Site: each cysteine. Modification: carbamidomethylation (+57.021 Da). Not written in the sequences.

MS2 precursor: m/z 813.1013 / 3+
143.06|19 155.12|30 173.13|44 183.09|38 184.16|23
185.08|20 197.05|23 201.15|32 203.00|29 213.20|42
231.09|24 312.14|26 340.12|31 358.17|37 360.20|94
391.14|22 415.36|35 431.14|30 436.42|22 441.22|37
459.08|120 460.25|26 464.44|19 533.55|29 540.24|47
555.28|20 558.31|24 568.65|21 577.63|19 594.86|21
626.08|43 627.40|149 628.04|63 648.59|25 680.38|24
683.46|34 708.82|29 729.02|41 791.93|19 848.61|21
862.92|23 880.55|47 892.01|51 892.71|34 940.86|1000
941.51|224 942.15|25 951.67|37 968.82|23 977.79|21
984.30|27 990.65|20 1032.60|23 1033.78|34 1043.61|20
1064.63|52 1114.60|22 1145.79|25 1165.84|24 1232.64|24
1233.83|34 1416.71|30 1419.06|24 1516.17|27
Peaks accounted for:
ion	m/z
y8+	1032.60
y10+	1232.64
y12+	1416.71
y12++	708.82
y16++	892.01
y17++	940.86
y17+++	627.40
b2+	201.15
b4+	459.08
b5+	558.31
b2-H2O+	183.09
b3-H2O+	312.14
b5-H2O+	540.24
a2+	173.13
b4+ M+1	460.25
Top hit: VTEEVPPGLVIASLGYWHSLNR, very likely
Mods: none
Molecular formula: C112H173N29O32
Precursor error: +0.8 ppm
Matched intensity: 50%
Bonds covered: 7 of 21
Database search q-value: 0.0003
Measured neutral mass: 2436.282 Da

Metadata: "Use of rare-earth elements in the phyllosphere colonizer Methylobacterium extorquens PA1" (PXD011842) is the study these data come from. This sample is of Methylorubrum extorquens PA1 origin. Sample conditions: strain: PA1; material: bacterial cells. Digestion: trypsin. Mass spectrometer Orbitrap Fusion, fragmentation HCD. Fragment tolerance: 0.5 m/z.